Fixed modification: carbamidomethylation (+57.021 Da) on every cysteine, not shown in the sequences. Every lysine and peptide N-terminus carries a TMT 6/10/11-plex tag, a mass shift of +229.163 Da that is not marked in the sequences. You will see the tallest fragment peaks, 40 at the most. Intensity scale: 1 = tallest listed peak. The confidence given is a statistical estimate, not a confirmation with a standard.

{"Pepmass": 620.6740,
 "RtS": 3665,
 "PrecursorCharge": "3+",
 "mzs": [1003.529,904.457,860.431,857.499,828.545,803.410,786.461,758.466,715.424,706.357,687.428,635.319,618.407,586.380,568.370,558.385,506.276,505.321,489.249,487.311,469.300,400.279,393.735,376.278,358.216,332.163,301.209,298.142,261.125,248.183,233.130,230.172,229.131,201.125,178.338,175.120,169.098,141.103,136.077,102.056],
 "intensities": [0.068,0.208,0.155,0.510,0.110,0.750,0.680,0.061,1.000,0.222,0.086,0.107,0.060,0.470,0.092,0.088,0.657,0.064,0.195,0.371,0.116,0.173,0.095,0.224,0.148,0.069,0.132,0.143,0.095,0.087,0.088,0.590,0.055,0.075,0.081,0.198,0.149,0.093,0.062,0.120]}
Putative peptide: AVSVEAAVTPAEPYAR, very high
Modified residues: only the fixed ones | Chemical formula: C80[13C]4H135N20[15N]O26 | Monoisotopic mass: 1858.9992 Da | Precursor error: +0.5 ppm | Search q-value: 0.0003 | Stretches of unproven order: P13-A15
Fragment annotation: E immonium at 102.056 | Y immonium at 136.077 | int. PA-CO at 141.103 | int. PA at 169.098 | y1 at 175.120 | int. VT at 201.125 | y2-NH3 at 229.131 | cleaved tag at 230.172 | int. PY-CO at 233.130 | int. PY at 261.125 | int. PAE at 298.142 | b1 at 301.209 | int. PYA at 332.163 | b2 at 400.279 | b3-H2O at 469.300 | b3 at 487.311 | y4-NH3 at 489.249 | y4 at 506.276 | a4 at 558.385 | b4-H2O at 568.370 | b4 at 586.380 | y5 at 635.319 | a5 at 687.428 | y6 at 706.357 | b5 at 715.424 | a6 at 758.466 | b6 at 786.461 | y7 at 803.410 | b7 at 857.499 | y8 at 904.457 | y9 at 1003.529

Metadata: Organisms in this study: Homo sapiens and Rattus norvegicus. Proteins were digested with trypsin. Instrument = Orbitrap Fusion Lumos; fragmentation = HCD.